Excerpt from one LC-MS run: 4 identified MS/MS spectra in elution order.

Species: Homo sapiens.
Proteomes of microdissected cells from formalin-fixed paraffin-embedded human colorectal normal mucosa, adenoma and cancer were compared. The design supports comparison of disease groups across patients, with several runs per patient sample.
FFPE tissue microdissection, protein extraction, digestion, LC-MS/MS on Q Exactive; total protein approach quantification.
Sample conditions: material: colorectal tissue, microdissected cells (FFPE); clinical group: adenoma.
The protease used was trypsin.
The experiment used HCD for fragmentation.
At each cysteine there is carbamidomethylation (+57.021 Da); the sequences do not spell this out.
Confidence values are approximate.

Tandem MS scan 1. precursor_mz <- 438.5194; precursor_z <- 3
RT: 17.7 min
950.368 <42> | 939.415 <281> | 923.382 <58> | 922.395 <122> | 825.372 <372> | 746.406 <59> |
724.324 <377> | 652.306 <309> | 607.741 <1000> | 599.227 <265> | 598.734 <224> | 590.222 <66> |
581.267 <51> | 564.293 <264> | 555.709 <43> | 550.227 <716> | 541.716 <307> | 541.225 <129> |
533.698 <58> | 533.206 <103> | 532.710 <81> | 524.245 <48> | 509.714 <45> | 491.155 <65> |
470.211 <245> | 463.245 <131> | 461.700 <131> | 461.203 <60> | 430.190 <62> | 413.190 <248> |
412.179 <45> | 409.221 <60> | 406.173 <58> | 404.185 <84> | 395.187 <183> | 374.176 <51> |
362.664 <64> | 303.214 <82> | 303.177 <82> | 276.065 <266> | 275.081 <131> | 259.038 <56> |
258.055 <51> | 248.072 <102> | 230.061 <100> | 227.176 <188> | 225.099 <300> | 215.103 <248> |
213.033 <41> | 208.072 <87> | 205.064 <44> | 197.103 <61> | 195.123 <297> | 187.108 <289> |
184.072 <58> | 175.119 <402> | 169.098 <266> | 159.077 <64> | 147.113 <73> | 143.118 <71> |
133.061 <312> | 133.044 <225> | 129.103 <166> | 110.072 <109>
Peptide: VDCNTCTCKR
Match probability: 0.99
Observed mass: 1312.536 Da
Order not shown by the fragments: none
Labelled peaks: 175.119 y1, 303.214 y2, 463.245 y3, 564.293 y4, 724.324 y5, 362.664 y5++, 825.372 y6, 413.190 y6++, 939.415 y7, 470.211 y7++, 550.227 y8++, 607.741 y9++, 215.103 b2, 590.222 b5, 404.185 y6-H2O++, 922.395 y7-NH3, 461.203 y7-H2O++, 461.700 y7-NH3++, 541.225 y8-H2O++, 541.716 y8-NH3++, 598.734 y9-H2O++, 599.227 y9-NH3++, 187.108 a2, 248.072 internal DC-CO, 275.081 internal CN, 276.065 internal DC, 491.155 internal DCNT, 133.044 immonium C(cam)

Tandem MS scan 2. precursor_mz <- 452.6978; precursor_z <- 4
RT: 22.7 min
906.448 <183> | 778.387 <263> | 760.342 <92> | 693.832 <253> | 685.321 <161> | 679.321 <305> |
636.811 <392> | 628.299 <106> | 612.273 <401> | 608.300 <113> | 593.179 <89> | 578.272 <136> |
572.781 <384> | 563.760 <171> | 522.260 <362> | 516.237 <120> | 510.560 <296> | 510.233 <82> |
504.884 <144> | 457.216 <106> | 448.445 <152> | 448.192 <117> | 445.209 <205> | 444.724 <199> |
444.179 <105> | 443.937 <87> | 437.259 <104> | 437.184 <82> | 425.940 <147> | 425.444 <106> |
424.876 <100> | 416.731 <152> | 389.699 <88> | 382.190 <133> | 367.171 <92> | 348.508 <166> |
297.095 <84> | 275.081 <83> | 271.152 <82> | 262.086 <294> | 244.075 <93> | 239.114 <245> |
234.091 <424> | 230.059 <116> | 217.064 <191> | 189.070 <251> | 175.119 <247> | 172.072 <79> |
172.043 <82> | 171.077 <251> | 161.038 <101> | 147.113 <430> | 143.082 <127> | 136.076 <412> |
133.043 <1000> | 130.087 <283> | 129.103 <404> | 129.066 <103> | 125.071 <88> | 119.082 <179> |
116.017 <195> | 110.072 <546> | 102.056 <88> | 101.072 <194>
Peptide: CTCNGATHQVTCRDK
Match probability: 0.99
Observed mass: 1806.762 Da
Order not shown by the fragments: C1-T2, C12-D14
Labelled peaks: 147.113 y1, 578.272 y4, 679.321 y5, 778.387 y6, 389.699 y6++, 906.448 y7, 522.260 y8++, 348.508 y8+++, 572.781 y9++, 382.190 y9+++, 608.300 y10++, 636.811 y11++, 424.876 y11+++, 693.832 y12++, 516.237 y13+++, 262.086 b2, 593.179 b5, 129.103 y1-H2O, 130.087 y1-NH3, 444.724 y7-H2O++, 628.299 y11-NH3++, 685.321 y12-NH3++, 244.075 b2-H2O, 133.043 a1, 234.091 a2, 448.192 p-H2O++++, 448.445 p-NH3++++, 129.066 internal GA, 172.072 internal NG, 239.114 internal TH, 275.081 internal CN, 367.171 internal THQ, 101.072 immonium Q, 110.072 immonium H

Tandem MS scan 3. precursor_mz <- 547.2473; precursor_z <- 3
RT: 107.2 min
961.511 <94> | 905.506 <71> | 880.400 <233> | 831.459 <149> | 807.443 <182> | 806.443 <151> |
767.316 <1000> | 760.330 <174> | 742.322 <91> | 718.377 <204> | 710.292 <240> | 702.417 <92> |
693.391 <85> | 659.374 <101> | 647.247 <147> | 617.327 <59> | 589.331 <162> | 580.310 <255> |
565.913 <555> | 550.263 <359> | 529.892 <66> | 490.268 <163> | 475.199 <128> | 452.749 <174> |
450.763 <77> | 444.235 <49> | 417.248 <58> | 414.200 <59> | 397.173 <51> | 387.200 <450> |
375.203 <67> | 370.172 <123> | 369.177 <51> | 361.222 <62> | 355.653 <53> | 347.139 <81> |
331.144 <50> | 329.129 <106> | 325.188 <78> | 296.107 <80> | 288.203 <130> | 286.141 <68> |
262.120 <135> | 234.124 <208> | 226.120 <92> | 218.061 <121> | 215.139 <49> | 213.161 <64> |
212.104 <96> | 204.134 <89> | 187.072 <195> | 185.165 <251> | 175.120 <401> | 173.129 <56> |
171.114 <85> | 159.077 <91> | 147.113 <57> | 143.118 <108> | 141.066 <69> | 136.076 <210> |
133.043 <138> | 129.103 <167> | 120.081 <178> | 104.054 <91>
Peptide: CSVQN(+0.98)GLLGCYPDR
Match probability: 0.98
Observed mass: 1638.720 Da
Order not shown by the fragments: C1-V3, N5-G6, P12-D13
Labelled peaks: 175.120 y1, 387.200 y3, 550.263 y4, 710.292 y5, 355.653 y5++, 767.316 y6, 880.400 y7, 347.139 b3, 475.199 b4, 647.247 b6, 760.330 b7, 370.172 y3-NH3, 329.129 b3-H2O, 742.322 b7-H2O, 133.043 a1, 143.118 internal GL-CO, 171.114 internal GL, 218.061 internal GC, 286.141 internal N(+0.98)GL, 331.144 internal LGC, 414.200 internal QN(+0.98)GL, 136.076 immonium Y

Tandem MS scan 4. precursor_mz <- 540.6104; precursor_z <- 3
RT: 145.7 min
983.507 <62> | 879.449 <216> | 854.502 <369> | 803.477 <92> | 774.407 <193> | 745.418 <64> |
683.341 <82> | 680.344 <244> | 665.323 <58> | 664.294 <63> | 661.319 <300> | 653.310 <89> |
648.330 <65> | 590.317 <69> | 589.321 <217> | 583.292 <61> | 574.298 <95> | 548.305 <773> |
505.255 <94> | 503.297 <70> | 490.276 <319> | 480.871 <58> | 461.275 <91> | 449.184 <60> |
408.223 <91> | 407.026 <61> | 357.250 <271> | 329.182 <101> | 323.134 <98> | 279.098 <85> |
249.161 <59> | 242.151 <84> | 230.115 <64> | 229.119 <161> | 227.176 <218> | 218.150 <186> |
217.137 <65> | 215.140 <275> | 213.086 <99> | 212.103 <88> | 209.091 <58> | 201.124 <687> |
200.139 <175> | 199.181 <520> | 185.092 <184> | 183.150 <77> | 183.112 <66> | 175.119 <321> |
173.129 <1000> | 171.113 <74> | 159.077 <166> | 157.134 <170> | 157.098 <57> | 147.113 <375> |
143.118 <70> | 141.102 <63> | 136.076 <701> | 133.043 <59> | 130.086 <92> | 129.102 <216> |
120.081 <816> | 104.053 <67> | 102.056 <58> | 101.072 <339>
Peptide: SLQPDPSSFISGSVAK
Match probability: 0.90
Observed mass: 1618.809 Da
Order not shown by the fragments: S1-L2, P4-I10, G12-V14
Labelled peaks: 147.113 y1, 218.150 y2, 461.275 y5, 548.305 y6, 201.124 b2, 329.182 b3, 129.102 y1-H2O, 130.086 y1-NH3, 200.139 y2-H2O, 183.112 b2-H2O, 408.223 b4-H2O, 173.129 a2, 101.072 immonium Q, 120.081 immonium F